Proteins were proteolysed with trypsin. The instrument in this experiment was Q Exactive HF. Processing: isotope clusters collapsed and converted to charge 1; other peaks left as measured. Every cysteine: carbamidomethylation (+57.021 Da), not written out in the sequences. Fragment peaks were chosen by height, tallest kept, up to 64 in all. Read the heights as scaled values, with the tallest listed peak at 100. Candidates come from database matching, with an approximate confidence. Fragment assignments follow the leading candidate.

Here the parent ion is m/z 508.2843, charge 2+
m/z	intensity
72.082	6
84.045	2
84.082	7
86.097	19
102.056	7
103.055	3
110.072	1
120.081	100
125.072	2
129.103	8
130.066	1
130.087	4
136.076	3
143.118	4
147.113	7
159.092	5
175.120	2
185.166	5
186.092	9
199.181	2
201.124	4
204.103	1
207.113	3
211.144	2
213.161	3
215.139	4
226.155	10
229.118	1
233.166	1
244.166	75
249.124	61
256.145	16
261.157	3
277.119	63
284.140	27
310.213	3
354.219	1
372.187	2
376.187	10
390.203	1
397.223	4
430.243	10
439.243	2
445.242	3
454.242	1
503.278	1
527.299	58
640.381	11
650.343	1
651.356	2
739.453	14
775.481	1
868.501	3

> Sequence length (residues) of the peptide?
The peptide is 8 residues long.

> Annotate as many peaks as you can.
120.081 imm(F); 244.166 y2+; 277.119 b2+; 249.124 a2+; 527.299 y4+; 284.140 int. PW; 86.097 imm(L/I); 256.145 int. PW-CO; 739.453 y6+; 640.381 y5+; 226.155 y2-H2O+; 430.243 y3+; 376.187 b3+; 129.103 y1-H2O+; 147.113 y1+; 84.082 imm(K-NH3); 102.056 imm(E); 72.082 imm(V); 159.092 imm(W); 185.166 int. VI-CO; 130.087 y1-NH3+; 397.223 int. IPW; 201.124 int. EV-CO; 213.161 int. VI; 310.213 int. VIP; 868.501 y7+; 84.045 imm(E-H2O); 211.144 int. IP; 229.118 int. EV

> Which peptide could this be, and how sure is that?
  FEVIPWPK (confident, 99%)

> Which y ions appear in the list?
y1, y2, y3, y4, y5, y6 and y7.

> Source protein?
Gelsolin-like domain-containing protein (BJF96_g3894, A0A2J8EX87), residues 61 to 68.